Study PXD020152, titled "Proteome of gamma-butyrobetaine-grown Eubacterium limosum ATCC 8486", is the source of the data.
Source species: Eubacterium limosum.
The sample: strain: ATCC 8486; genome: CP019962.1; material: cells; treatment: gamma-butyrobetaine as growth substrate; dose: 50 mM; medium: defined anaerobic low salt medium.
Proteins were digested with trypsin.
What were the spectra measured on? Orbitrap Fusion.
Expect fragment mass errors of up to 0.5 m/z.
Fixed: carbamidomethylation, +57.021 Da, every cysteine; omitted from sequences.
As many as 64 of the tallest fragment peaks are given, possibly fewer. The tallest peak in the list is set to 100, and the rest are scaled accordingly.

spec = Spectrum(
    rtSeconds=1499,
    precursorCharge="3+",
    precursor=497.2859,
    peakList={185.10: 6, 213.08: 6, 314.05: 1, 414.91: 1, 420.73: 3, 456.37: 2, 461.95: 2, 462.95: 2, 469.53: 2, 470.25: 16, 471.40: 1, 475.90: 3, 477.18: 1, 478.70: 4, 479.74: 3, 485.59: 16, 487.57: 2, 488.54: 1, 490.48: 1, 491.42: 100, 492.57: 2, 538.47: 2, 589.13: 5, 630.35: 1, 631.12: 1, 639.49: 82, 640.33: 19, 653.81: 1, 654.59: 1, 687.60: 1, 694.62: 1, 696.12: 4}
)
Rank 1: VLTTSCNVLLNKK (prob. 90%)
Molecular formula: C64H116N18O20S; Precursor error: +1.7 ppm; Matched intensity: 69%; Bonds covered: 3 of 12; Observed mass: 1488.836 Da; Residues the ladder does not order: T4-K13
Ion assignments:
y10++ 589.13
y11++ 639.49
y12++ 696.12
b2 213.08
a2 185.10
parent-H2O+++ 491.42